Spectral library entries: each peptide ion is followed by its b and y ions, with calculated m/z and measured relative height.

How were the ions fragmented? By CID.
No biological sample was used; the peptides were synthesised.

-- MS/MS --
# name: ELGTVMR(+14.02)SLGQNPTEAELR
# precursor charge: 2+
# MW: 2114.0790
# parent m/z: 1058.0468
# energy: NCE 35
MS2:
• 401.203: 1 b4
• 417.246: 1 y3
• 488.283: 22 y4
• 500.271: 2 b5
• 614.320: 2 y11^2
• 617.325: 3 y5
• 718.373: 3 y6
• 742.894: 3 y13^2
• 801.429: 8 b7
• 808.415: 3 y14^2
• 814.409: 1 b15^2
• 815.426: 33 y7
• 849.928: 3 b16^2
• 857.949: 5 y15^2
• 888.461: 6 b8
• 908.473: 3 y16^2
• 914.449: 1 b17^2
• 929.469: 16 y8
• 936.983: 8 y17^2
• 970.991: 2 b18^2
• 993.525: 100 y18^2
• 1001.545: 10 b9
• 1114.549: 31 y10
• 1186.625: 10 b11
• 1227.633: 21 y11
• 1300.668: 28 b12
• 1314.665: 44 y12
• 1498.768: 5 b14
• 1627.811: 30 b15
• 1698.848: 7 b16
• 1827.891: 33 b17
• 1940.975: 10 b18

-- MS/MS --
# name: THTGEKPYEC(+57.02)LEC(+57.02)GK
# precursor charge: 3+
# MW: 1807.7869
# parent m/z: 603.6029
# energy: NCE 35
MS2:
• 239.114: 18 b2
• 340.162: 4 b3
• 364.165: 5 y3
• 493.208: 1 y4
• 522.243: 1 b9^2
• 578.244: 8 y9^2
• 642.292: 5 y10^2
• 658.801: 1 b11^2
• 706.813: 1 y11^2
• 723.322: 2 b12^2
• 735.324: 40 y12^2
• 766.322: 5 y6
• 785.847: 100 y13^2
• 831.848: 1 b14^2
• 895.365: 2 y7
• 1155.481: 6 y9

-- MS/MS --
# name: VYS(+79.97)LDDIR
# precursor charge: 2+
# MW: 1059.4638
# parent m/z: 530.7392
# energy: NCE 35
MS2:
• 175.119: 7 y1
• 259.632: 1 y4^2
• 263.139: 13 b2
• 288.203: 24 y2
• 316.174: 1 y5^2
• 399.673: 10 y6^2
• 403.230: 7 y3
• 430.137: 5 b3
• 481.205: 100 y7^2
• 518.257: 16 y4
• 631.341: 10 y5
• 658.248: 4 b5
• 773.275: 11 b6
• 798.339: 22 y6
• 886.359: 2 b7
• 961.403: 2 y7

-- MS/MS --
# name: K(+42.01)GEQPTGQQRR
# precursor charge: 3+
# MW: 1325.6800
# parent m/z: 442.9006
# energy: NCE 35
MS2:
• 166.114: 1 y2^2
• 175.119: 2 y1
• 228.134: 12 b2
• 322.683: 3 y5^2
• 357.177: 12 b3
• 373.207: 3 y6^2
• 421.733: 51 y7^2
• 434.712: 4 b8^2
• 485.235: 22 b4
• 550.284: 24 y9^2
• 576.791: 2 b10^2
• 578.794: 100 y10^2